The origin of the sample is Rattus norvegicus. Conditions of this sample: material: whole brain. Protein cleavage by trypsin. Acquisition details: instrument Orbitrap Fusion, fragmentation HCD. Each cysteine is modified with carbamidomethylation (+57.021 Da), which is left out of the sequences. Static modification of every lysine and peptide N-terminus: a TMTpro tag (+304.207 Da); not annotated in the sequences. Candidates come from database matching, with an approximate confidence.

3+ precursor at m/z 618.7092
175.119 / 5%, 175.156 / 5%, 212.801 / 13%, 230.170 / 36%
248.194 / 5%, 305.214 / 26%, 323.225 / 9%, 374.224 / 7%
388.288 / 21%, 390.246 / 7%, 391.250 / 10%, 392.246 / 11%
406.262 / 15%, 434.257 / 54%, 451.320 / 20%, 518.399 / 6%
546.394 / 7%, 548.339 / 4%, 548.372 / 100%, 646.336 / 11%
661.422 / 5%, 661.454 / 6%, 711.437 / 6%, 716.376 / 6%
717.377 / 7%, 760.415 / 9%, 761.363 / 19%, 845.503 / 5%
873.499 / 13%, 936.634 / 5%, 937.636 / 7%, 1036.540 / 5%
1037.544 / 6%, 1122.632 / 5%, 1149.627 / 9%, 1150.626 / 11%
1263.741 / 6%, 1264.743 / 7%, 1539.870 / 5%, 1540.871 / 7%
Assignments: intact tag (305.214) | a1 (406.262) | b1 (434.257) | y1 (451.320) | int(KI-CO) (518.399) | int(KI) (546.394) | int(DK) (548.339) | y2 (548.372) | b3 (646.336) | int(DKI) (661.422) | y3 (661.454) | int(PDDK) (760.415) | b4 (761.363) | int(PDDKI) (873.499)
First choice: EPDDKIPK
Est. probability: 99%
Also possible: n/a
Mods: only the fixed ones
Formula: C65[13C]21H143N13[15N]6O24
Calculated monoisotopic mass: 1853.1080 Da
Precursor mass error: -1.2 ppm
Share of listed intensity explained: 57%
Bond coverage: 6 of 7
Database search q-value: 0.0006
Observed mass: 1853.106 Da
Order taken from the database: P2-D3